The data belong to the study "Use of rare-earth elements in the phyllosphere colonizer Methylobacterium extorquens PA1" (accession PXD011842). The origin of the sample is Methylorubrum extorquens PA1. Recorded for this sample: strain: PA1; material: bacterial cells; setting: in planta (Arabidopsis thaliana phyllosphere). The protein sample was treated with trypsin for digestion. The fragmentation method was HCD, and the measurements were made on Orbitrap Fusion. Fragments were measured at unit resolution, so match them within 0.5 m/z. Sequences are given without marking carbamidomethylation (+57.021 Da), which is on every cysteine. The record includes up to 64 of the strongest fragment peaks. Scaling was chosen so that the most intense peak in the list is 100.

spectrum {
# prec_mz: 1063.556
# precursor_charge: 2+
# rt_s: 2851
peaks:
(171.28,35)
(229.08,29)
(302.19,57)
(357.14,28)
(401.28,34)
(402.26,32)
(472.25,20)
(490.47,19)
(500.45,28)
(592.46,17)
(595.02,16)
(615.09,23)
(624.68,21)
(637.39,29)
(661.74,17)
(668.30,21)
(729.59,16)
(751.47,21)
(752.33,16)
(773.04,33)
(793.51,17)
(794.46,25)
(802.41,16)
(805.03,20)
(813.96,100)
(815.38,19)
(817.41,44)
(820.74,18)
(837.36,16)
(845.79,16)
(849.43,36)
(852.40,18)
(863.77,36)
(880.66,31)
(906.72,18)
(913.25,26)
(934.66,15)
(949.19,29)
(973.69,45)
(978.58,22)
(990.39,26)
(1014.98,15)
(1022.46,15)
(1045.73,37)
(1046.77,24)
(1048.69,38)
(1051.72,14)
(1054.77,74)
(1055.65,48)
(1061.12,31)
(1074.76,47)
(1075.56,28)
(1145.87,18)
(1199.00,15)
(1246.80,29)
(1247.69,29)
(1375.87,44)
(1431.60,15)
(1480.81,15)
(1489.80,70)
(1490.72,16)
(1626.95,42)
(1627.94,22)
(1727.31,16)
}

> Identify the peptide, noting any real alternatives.
AVMVVHNETATGVTSNIGAVR
Estimated confidence: near certain

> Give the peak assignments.
171.28 b(2), 302.19 b(3), 401.28 b(4), 500.45 b(5), 615.09 y(13)-H2O^2, 637.39 b(6), 751.47 b(7), 805.03 y(16)-H2O^2, 813.96 y(16)^2, 817.41 y(8), 863.77 y(17)^2, 880.66 b(8), 913.25 y(18)^2, 973.69 y(10), 978.58 y(19)^2, 1054.77 precursor-H2O^2, 1074.76 y(11), 1145.87 y(12), 1246.80 y(13), 1247.69 y(13) M+1, 1375.87 y(14), 1480.81 b(15)-NH3, 1489.80 y(15), 1490.72 y(15) M+1, 1626.95 y(16), 1627.94 y(16) M+1